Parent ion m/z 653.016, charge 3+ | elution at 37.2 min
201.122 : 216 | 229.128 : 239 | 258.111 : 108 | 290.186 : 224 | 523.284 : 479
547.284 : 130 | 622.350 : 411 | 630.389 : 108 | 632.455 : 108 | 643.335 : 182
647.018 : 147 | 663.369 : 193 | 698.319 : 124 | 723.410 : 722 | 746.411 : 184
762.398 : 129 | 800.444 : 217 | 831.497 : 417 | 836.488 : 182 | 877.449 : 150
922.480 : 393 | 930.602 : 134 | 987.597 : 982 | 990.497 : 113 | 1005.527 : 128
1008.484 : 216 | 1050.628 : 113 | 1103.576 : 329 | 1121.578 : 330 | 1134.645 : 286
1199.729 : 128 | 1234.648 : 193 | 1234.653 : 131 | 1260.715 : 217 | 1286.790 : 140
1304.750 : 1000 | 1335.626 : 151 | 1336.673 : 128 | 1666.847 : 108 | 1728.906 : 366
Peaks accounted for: y5 at 523.284; y6 +V at 622.350; y7 +T at 723.410; y8 +L at 836.488; y10 +TL at 1050.628; y12 +PL at 1260.715; y15(2+) +AMH at 800.444; y16 +E at 1728.906; y17(2+) +D at 922.480; b9 at 1008.484; b10 +L at 1121.578; b11 +L at 1234.648; b14(2+) +TVG at 746.411; b16(2+) +VY at 877.449; b9-H2O at 990.497; b10-H2O at 1103.576; a2 at 201.122; precursor-H2O(3+) at 647.018
Candidate: LDEAMHPLTLLTVGVYGK
Chance of being right: 0.99
Modified residues: none
Formula: C89H145N21O26S
Bonds covered: 12 of 17
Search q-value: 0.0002

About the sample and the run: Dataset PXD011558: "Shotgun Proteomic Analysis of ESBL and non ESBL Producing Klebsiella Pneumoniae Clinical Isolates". This one is from Klebsiella pneumoniae subsp. pneumoniae KP5-1. Digestion protease: trypsin. The mass spectrometer was TripleTOF 5600.